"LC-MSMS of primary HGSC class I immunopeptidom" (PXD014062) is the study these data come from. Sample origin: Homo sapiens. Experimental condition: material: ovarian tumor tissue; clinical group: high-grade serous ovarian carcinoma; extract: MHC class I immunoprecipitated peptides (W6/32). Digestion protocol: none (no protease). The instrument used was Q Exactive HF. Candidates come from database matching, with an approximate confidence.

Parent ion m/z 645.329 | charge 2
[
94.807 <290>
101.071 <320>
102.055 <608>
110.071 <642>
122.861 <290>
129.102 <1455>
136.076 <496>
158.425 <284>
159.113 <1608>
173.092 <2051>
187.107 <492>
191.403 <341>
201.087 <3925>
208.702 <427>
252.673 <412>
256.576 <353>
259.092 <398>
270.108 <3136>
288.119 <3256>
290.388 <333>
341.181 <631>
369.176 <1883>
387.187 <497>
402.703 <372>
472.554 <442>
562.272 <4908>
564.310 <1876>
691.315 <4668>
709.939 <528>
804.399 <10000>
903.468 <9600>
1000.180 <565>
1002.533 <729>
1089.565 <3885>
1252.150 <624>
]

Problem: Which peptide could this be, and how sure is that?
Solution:
#1 AESVVLEHRSY [very strong]

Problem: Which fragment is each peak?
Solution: immonium E 102.055, immonium H 110.071, immonium Y 136.076, int SV-CO 159.113, a2 173.092, int SV 187.107, b2 201.087, b3-H2O 270.108, b3 288.119, b4-H2O 369.176, b4 387.187, y6^2 402.703, y4 562.272, y5 691.315, y6 804.399, y7 903.468, y8 1002.533, y9 1089.565

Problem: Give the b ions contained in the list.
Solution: b2, b3 and b4.

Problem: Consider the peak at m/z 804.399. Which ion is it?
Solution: m/z: 804.399 | Ion: y6 | Description: the last 6 residues (LEHRSY), charge 1+